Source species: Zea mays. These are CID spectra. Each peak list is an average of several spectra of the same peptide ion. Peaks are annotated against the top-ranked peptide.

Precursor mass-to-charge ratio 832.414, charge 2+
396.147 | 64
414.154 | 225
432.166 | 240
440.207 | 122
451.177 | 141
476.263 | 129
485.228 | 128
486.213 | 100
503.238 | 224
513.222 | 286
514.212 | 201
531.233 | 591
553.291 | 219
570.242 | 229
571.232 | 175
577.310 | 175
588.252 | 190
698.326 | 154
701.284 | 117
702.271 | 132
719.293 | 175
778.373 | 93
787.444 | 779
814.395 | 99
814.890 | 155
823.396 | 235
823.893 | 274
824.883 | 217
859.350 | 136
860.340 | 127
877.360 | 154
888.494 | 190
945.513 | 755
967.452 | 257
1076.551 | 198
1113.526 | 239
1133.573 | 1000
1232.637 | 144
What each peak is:
ion	m/z
y4	476.263
y5 +T	577.310
y7 +PL	787.444
y8 +T	888.494
y9 +G	945.513
y10 +M	1076.551
y11 +G	1133.573
y12 +V	1232.637
b4	432.166
b5 +V	531.233
b6 +G	588.252
b7 +M	719.293
b9 +GT	877.360
b4-H2O	414.154
b5-H2O	513.222
b5-NH3	514.212
b6-H2O	570.242
b6-NH3	571.232
b7-H2O	701.284
b7-NH3	702.271
b9-H2O	859.350
b9-NH3	860.340
a5	503.238
precursor-H2O^2+	823.396
precursor-NH3^2+	823.893
Top hit: ETSNVGMGTPLTSEIK
Probability: 99%
Monoisotopic mass: 1662.8135 Da | Explained intensity: 78% | Bonds covered: 8 of 15 | Stretches of unproven order: E1-N4, P10-L11, S13-K16